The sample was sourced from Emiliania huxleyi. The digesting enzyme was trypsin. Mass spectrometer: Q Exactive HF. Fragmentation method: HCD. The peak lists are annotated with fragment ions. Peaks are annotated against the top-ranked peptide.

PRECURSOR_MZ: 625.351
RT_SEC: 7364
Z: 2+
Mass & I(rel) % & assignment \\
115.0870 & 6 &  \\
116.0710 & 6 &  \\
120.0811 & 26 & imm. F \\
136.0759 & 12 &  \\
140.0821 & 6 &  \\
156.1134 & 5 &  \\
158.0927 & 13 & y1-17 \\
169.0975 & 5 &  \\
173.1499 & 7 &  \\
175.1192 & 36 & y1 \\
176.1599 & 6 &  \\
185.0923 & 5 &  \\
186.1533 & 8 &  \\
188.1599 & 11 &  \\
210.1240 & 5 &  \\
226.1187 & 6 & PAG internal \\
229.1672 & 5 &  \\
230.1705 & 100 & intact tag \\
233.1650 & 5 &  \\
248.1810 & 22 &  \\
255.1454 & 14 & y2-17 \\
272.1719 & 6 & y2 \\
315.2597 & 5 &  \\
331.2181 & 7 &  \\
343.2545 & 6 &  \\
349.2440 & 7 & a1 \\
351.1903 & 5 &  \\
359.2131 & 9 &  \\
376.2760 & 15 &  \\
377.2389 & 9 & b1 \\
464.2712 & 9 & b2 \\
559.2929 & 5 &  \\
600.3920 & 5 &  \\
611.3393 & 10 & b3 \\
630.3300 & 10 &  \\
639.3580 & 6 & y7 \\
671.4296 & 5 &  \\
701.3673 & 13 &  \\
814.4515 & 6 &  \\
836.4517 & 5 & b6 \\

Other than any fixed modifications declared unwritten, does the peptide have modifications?
Yes, a TMT 6/10/11-plex tag on the N-terminus.

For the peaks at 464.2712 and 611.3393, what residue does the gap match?
The distance between the peaks is 147.0681, which fits the residue mass of phenylalanine (F), 147.0684.

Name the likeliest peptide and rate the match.
(tmt)-FSFPAGAAPR
How sure: 0.99

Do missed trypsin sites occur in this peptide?
Zero.

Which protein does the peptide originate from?
NAD(P)-binding domain-containing protein (EMIHUDRAFT_466780, R1FSW2), residues 106 to 115; number of other genes with the same peptide: 1.

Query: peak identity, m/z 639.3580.
The ion y7 gives the peak at m/z 639.3580; it corresponds to the last 7 residues (PAGAAPR), charge 1+.

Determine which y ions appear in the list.
y1, y2 and y7.